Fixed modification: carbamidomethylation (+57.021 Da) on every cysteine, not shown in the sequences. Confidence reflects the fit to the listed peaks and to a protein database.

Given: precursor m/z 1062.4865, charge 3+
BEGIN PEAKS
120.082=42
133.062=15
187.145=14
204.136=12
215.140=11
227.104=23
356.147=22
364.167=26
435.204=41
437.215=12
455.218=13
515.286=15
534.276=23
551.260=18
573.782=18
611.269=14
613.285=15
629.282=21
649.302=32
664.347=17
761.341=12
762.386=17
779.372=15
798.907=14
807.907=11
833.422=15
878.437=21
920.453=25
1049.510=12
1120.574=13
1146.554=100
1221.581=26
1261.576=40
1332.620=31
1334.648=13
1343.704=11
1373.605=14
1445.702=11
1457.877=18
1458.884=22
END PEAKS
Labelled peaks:
- y2 +GK, 204.136
- y3 +C, 364.167
- y4 +A, 435.204
- y5 +V, 534.276
- y6 +D, 649.302
- y7 +I, 762.386
- y8 +A, 833.422
- y9 +S, 920.453
- y10 +E, 1049.510
- y11 +P, 1146.554
- y11²⁺, 573.782
- y12 +D, 1261.576
- y13 +A, 1332.620
- y14 +L, 1445.702
- b6, 629.282
- b6-H2O, 611.269
- b13-H2O, 1373.605
- internal-LT-CO, 187.145
- internal-LT, 215.140
- internal-PE, 227.104
- internal-PEE, 356.147
- internal-PEEV, 455.218
- internal-PESAID, 613.285
- immonium F, 120.082
Candidates, best first:
1) SSPEEVTATCDLTFAMLADPESAIDVACGK	strong, 90%
Modified residues: only the fixed ones; Chemical formula: C133H213N33O51S3; Calculated mass: 3184.4250 Da; Precursor mass error: +4.0 ppm; Cleavages seen: 14 of 29; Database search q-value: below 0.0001; Measured neutral mass: 3184.438 Da

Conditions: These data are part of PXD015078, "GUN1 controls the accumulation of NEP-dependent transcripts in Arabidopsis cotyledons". The material is from Arabidopsis thaliana. The sample: strain: Col-0; genotype: wild type; material: seedlings (cotyledons); treatment: lincomycin; time: 6 days after sowing; extract: soluble protein fraction. The peptides result from digestion with trypsin. Run on Q Exactive.